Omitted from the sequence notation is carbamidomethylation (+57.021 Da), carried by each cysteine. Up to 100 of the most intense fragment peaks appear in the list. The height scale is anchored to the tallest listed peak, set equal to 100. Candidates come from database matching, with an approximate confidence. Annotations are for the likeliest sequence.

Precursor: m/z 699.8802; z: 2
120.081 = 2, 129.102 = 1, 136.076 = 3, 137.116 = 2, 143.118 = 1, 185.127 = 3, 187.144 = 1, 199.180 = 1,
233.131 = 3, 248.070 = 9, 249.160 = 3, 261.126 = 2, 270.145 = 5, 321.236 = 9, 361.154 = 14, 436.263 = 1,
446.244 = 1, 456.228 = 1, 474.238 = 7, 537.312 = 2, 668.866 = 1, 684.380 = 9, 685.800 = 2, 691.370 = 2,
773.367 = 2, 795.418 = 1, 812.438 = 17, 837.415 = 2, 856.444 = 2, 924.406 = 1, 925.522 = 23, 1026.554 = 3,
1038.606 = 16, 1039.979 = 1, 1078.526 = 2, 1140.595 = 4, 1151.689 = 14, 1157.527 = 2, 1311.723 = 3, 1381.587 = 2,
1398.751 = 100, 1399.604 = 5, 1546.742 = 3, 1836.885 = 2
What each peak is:
185.127,y1 +R[Label:13C(6)15N(4)]
321.236,y2 +K[Label:13C(6)15N(2)]
436.263,y3 +D
537.312,y4 +T
684.380,y5 +F
812.438,y6 +Q
925.522,y7 +L
1038.606,y8 +L
1151.689,y9 +L
1311.723,y10 +C
248.070,b2 +SC
361.154,b3 +L
474.238,b4 +L
1078.526,b9
795.418,y6-NH3
456.228,b4-H2O
446.244,a4
691.370,parent-NH3^2+
1398.751,parent
120.081,immonium F
Sequences that fit:
- SCLLLQFTDK[Label:13C(6)15N(2)]R[Label:13C(6)15N(4)]	99%
Cleavages seen: 10 of 10
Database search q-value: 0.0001

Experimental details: This sample is of Homo sapiens origin. The proteins were cleaved with trypsin. Which instrument? Orbitrap Fusion Lumos. Processing: isotope clusters collapsed and converted to charge 1; other peaks left as measured.